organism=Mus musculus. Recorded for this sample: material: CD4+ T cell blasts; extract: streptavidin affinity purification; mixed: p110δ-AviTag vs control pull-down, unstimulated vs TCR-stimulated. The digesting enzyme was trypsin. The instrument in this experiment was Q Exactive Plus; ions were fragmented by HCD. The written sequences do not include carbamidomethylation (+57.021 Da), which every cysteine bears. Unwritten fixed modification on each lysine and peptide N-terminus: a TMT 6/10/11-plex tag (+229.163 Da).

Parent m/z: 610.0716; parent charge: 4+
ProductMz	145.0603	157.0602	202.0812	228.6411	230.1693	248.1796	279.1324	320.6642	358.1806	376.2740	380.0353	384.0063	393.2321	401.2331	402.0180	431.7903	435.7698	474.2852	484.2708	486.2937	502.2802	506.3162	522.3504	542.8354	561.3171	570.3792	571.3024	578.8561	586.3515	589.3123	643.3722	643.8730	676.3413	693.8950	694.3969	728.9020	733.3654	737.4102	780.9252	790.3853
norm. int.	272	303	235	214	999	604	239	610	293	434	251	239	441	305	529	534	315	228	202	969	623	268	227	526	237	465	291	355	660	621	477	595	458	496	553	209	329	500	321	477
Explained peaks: 376.2740 -> y1 +K, 570.3792 -> y3 +PP, 435.7698 -> y6++ +GSR, 486.2937 -> y7++ +T, 542.8354 -> y8++ +L, 586.3515 -> y9++ +S, 643.3722 -> y10++ +N, 693.8950 -> y11++ +T, 737.4102 -> y12++ +S, 780.9252 -> y13++ +S, 401.2331 -> b3 +GGG, 502.2802 -> b4 +T, 589.3123 -> b5 +S, 676.3413 -> b6 +S, 733.3654 -> b7 +G, 790.3853 -> b8 +G, 728.9020 -> y12-NH3++, 484.2708 -> b4-H2O, 571.3024 -> b5-H2O, 474.2852 -> a4, 561.3171 -> a5, 145.0603 -> internal SG, 202.0812 -> internal NS, 230.1693 -> tag ion, 643.8730 -> y10++ M+1, 694.3969 -> y11++ M+1
Best match: GGGTSSGGSSSTNSLTGSRPPK
Match confidence: 0.99
Next best: n/a
Modified residues: only the fixed ones | Molecular formula: C93[13C]8H171N29[15N]2O38 | Theoretical neutral mass: 2436.2610 Da | Error: -1.5 ppm | Explained intensity: 70% | Backbone bonds with an ion: 16 of 21 | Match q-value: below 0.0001 | Protein match: Early estrogen-induced gene 1 protein (Eeig1, Q78T81) | Organism: Mus musculus | Observed mass: 2436.257 Da | Order not fixed by the main ion series: G1-G3, G17-R19